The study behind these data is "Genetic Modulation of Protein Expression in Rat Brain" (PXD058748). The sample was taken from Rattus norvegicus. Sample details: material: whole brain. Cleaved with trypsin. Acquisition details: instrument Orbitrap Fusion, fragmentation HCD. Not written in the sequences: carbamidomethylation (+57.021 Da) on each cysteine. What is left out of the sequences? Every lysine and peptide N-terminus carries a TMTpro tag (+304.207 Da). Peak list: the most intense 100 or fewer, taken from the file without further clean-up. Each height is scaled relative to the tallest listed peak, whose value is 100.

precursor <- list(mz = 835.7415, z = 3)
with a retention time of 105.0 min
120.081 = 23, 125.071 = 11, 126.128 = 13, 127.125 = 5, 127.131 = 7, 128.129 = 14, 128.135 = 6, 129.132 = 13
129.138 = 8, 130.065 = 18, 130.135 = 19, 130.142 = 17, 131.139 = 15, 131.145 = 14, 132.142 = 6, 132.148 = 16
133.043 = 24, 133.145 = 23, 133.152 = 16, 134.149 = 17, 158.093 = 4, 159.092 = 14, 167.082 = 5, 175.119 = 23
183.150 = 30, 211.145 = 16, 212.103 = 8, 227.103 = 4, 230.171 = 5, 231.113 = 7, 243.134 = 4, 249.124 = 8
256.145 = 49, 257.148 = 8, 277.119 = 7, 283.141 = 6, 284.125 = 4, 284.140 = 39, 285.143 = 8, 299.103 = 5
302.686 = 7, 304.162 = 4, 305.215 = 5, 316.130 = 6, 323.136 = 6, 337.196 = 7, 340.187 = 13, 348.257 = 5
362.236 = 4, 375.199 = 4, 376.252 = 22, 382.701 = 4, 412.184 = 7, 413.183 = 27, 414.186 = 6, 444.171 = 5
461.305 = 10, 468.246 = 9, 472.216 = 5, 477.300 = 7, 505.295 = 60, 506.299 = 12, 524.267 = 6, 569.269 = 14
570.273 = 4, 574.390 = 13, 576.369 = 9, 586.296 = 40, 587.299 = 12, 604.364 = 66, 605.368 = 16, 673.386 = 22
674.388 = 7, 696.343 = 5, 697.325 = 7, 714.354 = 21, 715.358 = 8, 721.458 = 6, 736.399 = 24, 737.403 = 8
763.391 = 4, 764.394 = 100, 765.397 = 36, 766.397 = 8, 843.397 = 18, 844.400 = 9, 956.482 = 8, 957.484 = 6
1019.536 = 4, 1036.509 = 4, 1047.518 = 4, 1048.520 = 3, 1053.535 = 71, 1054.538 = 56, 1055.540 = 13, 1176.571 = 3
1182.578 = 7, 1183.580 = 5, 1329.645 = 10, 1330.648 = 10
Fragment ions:
m/z 120.081: imm. F
m/z 126.128: tag reporter
m/z 127.125: tag reporter
m/z 127.131: tag reporter
m/z 128.129: tag reporter
m/z 128.135: tag reporter
m/z 129.132: tag reporter
m/z 129.138: tag reporter
m/z 130.135: tag reporter
m/z 130.142: tag reporter
m/z 131.139: tag reporter
m/z 131.145: tag reporter
m/z 132.142: tag reporter
m/z 132.148: tag reporter
m/z 133.043: imm. C(cam)
m/z 133.145: tag reporter
m/z 133.152: tag reporter
m/z 134.149: tag reporter
m/z 158.093: y1-NH3
m/z 159.092: imm. W
m/z 175.119: y1
m/z 183.150: int(PL-CO)
m/z 211.145: int(PL)
m/z 212.103: int(PN)
m/z 227.103: int(EP)
m/z 243.134: int(LE)
m/z 249.124: int(EF-CO)
m/z 256.145: int(PW-CO)
m/z 257.148: int(PW-CO) isotope
m/z 277.119: int(EF)
m/z 283.141: int(PNA)
m/z 284.140: int(PW)
m/z 285.143: int(PW) isotope
m/z 304.162: y2
m/z 305.215: cleaved tag
m/z 316.130: int(WE)
m/z 340.187: int(EPL)
m/z 348.257: a1
m/z 375.199: y3
m/z 376.252: b1
m/z 412.184: int(PNAE)
m/z 413.183: int(PWE)
m/z 414.186: int(PWE) isotope
m/z 444.171: int(CPW)
m/z 468.246: int(PLEQ)
m/z 472.216: y4-NH3
m/z 477.300: a2
m/z 505.295: b2
m/z 506.299: b2 isotope
m/z 569.269: y5-NH3
m/z 570.273: y5-NH3 isotope
m/z 576.369: a3
m/z 586.296: y5
m/z 587.299: y5 isotope
m/z 604.364: b3
m/z 605.368: b3 isotope
m/z 696.343: y6-H2O
m/z 697.325: y6-NH3
m/z 714.354: y6
m/z 715.358: y6 isotope
m/z 736.399: a4
m/z 737.403: a4 isotope
m/z 764.394: b4
m/z 765.397: b4 isotope
m/z 766.397: b4 2nd isotope
m/z 843.397: y7
m/z 844.400: y7 isotope
m/z 956.482: y8
m/z 957.484: y8 isotope
m/z 1019.536: a6
m/z 1036.509: y9-NH3
m/z 1047.518: b6
m/z 1048.520: b6 isotope
m/z 1053.535: y9
m/z 1054.538: y9 isotope
m/z 1055.540: y9 2nd isotope
m/z 1176.571: b7
m/z 1182.578: y10
m/z 1183.580: y10 isotope
m/z 1329.645: y11
m/z 1330.648: y11 isotope
Peptide: AEVCPWEFEPLEQPNAER
How sure: 99%
Formula: C105[13C]7H166N26[15N]2O35S
Error: +2.4 ppm
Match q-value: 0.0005
Species: Rattus norvegicus
Order taken from the database: P5-W6, P14-N15